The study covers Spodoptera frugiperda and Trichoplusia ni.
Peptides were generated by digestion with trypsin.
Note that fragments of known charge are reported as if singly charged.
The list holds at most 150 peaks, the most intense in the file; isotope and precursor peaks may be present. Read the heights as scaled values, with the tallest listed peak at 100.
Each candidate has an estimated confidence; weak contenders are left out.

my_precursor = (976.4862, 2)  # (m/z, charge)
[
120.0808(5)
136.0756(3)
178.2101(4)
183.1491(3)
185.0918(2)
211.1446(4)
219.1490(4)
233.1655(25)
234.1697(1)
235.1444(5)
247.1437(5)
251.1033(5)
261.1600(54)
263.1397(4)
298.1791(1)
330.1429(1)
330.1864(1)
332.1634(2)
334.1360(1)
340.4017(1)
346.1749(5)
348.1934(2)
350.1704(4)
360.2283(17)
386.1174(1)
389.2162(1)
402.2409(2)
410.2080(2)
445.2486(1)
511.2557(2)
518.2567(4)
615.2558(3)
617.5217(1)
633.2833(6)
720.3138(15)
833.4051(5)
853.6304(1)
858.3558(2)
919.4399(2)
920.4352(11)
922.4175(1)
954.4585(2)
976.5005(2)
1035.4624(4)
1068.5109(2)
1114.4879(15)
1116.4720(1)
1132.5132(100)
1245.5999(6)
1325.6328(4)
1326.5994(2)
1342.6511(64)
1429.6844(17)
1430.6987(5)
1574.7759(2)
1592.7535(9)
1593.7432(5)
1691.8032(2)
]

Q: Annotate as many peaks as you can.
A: y3 = 389.2162; y4 = 518.2567; y5 = 633.2833; y6 = 720.3138; y7 = 833.4051; y8 = 920.4352; y9 = 1035.4624; y10 = 1132.5132; y11 = 1245.5999; y12 = 1342.6511; y13 = 1429.6844; y14 = 1592.7535; y15 = 1691.8032; b2 = 261.1600; b3 = 360.2283; y12-NH3 = 1325.6328; a2 = 233.1655; int PL-CO = 183.1491; int SP = 185.0918; int PL = 211.1446; int FV-CO = 219.1490; int VY-CO = 235.1444; int FV = 247.1437; int YS = 251.1033; int VY = 263.1397; int SPL = 298.1791; int VYS-H2O = 332.1634; int VYS = 350.1704; int FVY = 410.2080; imm. F = 120.0808; imm. Y = 136.0756; a2 M+1 = 234.1697; y13 M+1 = 1430.6987; y14 M+1 = 1593.7432

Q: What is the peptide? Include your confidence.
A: IFVYSPLPDSLSDENQK, almost certain, 99%